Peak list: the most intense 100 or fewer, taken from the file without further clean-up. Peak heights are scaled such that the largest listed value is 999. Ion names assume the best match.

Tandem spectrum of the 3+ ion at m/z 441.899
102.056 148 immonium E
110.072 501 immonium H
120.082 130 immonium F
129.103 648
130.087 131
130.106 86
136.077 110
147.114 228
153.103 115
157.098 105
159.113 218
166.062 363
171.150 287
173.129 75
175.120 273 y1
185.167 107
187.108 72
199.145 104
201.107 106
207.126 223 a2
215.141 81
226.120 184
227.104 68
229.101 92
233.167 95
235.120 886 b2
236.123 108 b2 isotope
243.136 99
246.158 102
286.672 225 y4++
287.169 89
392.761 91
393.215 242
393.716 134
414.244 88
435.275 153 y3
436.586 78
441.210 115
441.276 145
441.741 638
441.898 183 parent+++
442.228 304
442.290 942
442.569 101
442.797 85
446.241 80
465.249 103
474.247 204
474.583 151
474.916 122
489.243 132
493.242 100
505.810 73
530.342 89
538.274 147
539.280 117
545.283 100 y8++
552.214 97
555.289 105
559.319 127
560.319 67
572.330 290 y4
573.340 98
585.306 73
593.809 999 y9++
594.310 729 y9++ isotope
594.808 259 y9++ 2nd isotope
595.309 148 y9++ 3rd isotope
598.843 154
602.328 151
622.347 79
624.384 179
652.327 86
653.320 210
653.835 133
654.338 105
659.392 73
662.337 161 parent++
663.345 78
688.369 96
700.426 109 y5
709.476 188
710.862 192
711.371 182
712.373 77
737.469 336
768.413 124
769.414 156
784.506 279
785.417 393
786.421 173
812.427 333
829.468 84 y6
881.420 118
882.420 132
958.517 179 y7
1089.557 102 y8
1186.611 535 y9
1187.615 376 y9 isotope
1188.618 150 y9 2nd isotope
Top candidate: HPMEEKHFIR [0.90]
Molecular formula: C59H90N18O15S | Matched intensity: 36% | Taxon: Acididesulfobacillus acetoxydans | Cleavage: one end was not made by the enzyme

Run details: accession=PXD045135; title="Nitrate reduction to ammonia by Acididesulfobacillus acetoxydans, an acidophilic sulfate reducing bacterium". The sample originates from Acididesulfobacillus acetoxydans. Sample conditions: strain: DSM 29876; material: cells; medium: anoxic basal medium with glycerol and yeast extract; time: mid-exponential phase; treatment: sulfate as electron acceptor (20 mM sulfate). The protease here was trypsin. The fragmentation method was HCD, and the measurements were made on Orbitrap Exploris 480.